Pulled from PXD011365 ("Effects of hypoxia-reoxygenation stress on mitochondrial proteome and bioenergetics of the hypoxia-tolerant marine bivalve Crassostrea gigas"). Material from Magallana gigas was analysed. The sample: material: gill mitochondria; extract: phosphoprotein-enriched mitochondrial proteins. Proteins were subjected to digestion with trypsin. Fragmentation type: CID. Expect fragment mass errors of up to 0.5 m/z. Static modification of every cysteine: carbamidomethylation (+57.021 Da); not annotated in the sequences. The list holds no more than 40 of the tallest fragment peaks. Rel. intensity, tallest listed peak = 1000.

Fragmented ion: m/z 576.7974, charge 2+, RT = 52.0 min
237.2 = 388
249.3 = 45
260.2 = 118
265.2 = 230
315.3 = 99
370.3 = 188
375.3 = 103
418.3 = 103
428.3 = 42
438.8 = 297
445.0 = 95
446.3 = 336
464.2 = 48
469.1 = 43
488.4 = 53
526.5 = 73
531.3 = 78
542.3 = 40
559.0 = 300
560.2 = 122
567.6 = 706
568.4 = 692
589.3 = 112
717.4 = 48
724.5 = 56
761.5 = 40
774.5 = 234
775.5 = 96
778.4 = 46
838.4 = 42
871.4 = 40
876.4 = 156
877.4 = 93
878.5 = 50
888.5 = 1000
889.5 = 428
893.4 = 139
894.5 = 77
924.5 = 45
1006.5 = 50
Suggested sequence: TYNGQTLDLK - 99%
PTMs: none; Chemical formula: C50H81N13O18; Explained intensity: 64%; Cleavages seen: 9 of 9; Order not fixed by the main ion series: none
Peak labels: {"888.5": "y8", "567.6": "prec-18^2", "889.5": "y8 M+1", "237.2": "a2", "774.5": "y7", "265.2": "b2", "876.4": "b8-17", "893.4": "b8", "260.2": "y2", "589.3": "y5", "375.3": "y3", "418.3": "b4-18", "775.5": "y7 M+1", "445.0": "y8^2", "877.4": "b8-17 M+1", "894.5": "b8 M+1", "526.5": "y9^2", "488.4": "y4", "1006.5": "b9", "717.4": "y6", "778.4": "b7", "761.5": "b7-17", "871.4": "y8-17"}